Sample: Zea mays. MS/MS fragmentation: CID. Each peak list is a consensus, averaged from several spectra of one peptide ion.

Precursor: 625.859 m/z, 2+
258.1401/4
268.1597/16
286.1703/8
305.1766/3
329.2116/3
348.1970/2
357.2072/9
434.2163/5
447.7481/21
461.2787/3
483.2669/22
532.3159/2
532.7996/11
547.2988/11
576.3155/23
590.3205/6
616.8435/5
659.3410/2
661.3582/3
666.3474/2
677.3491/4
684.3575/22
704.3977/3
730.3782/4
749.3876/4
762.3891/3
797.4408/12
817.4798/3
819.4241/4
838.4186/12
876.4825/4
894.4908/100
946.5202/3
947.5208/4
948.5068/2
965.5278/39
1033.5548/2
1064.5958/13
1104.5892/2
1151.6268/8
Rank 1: VSVAPLHLESAK
Estimated confidence: 99%
Also possible: n/a
Modifications: none
Elemental formula: C56H95N15O17
Calculated mass: 1249.7030 Da
Order not fixed by the main ion series: none
Peak assignments: 305.1766 -> y3; 434.2163 -> y4; 547.2988 -> y5; 684.3575 -> y6; 797.4408 -> y7; 894.4908 -> y8; 447.7481 -> y8^2; 965.5278 -> y9; 483.2669 -> y9^2; 1064.5958 -> y10; 532.7996 -> y10^2; 1151.6268 -> y11; 576.3155 -> y11^2; 286.1703 -> b3; 357.2072 -> b4; 704.3977 -> b7; 817.4798 -> b8; 946.5202 -> b9; 1033.5548 -> b10; 1104.5892 -> b11; 666.3474 -> y6-18; 876.4825 -> y8-18; 947.5208 -> y9-18; 948.5068 -> y9-17; 268.1597 -> b3-18; 329.2116 -> a4; 616.8435 -> p-18^2; 258.1401 -> int. SVA; 348.1970 -> int. PLH; 461.2787 -> int. PLHL; 590.3205 -> int. PLHLE; 677.3491 -> int. PLHLES